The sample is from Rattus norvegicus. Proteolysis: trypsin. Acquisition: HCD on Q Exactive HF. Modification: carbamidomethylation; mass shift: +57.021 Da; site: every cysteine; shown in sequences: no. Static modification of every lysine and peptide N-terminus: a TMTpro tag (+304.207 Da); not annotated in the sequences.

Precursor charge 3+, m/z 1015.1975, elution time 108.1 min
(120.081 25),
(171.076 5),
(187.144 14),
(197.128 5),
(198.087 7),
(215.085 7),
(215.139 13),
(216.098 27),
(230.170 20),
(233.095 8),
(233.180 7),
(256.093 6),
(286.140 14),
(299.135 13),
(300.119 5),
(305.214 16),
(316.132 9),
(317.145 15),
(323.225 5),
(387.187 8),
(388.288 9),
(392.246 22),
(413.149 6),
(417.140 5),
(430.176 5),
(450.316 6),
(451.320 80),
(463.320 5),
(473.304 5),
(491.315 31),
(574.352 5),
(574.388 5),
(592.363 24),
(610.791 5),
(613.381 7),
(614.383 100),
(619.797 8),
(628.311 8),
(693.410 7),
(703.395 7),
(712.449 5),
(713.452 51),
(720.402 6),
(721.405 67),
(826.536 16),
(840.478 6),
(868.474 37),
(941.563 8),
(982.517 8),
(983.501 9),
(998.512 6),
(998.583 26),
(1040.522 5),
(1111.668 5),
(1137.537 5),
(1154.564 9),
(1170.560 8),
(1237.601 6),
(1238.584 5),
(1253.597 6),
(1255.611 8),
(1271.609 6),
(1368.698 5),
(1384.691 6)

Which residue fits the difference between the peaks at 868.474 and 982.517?
The interval measures 114.043 and matches asparagine (N), residue mass 114.043.

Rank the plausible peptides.
1. SVTEFNGDTITNTM[Oxidation]TLGDIVYK 0.99

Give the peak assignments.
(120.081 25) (immonium F),
(171.076 5) (unknown),
(187.144 14) (internal TI-CO),
(197.128 5) (internal TI-H2O),
(198.087 7) (internal TN-H2O),
(215.085 7) (unknown),
(215.139 13) (internal TI),
(216.098 27) (internal TN),
(230.170 20) (unknown),
(233.095 8) (unknown),
(233.180 7) (unknown),
(256.093 6) (unknown),
(286.140 14) (internal LGD),
(299.135 13) (internal TNT-H2O),
(300.119 5) (unknown),
(305.214 16) (intact tag),
(316.132 9) (unknown),
(317.145 15) (internal TNT),
(323.225 5) (unknown),
(387.187 8) (internal GDTI),
(388.288 9) (unknown),
(392.246 22) (b_1),
(413.149 6) (unknown),
(417.140 5) (unknown),
(430.176 5) (unknown),
(450.316 6) (unknown),
(451.320 80) (y_1),
(463.320 5) (a_2),
(473.304 5) (b_2-H2O),
(491.315 31) (b_2),
(574.352 5) (b_3-H2O),
(574.388 5) (unknown),
(592.363 24) (b_3),
(610.791 5) (unknown),
(613.381 7) (unknown),
(614.383 100) (y_2),
(619.797 8) (unknown),
(628.311 8) (unknown),
(693.410 7) (a_4),
(703.395 7) (b_4-H2O),
(712.449 5) (unknown),
(713.452 51) (y_3),
(720.402 6) (unknown),
(721.405 67) (b_4),
(826.536 16) (y_4),
(840.478 6) (a_5),
(868.474 37) (b_5),
(941.563 8) (y_5),
(982.517 8) (b_6),
(983.501 9) (unknown),
(998.512 6) (unknown),
(998.583 26) (y_6),
(1040.522 5) (unknown),
(1111.668 5) (y_7),
(1137.537 5) (b_8-NH3),
(1154.564 9) (b_8),
(1170.560 8) (unknown),
(1237.601 6) (b_9-H2O),
(1238.584 5) (b_9-NH3),
(1253.597 6) (unknown),
(1255.611 8) (b_9),
(1271.609 6) (unknown),
(1368.698 5) (b_10),
(1384.691 6) (unknown)

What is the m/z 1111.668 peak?
Peak at m/z 1111.668, assigned y_7: the last 7 residues (LGDIVYK), charge 1+.

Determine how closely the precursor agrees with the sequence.
The calculated m/z comes out at 1015.1978, for an error of -0.3 ppm.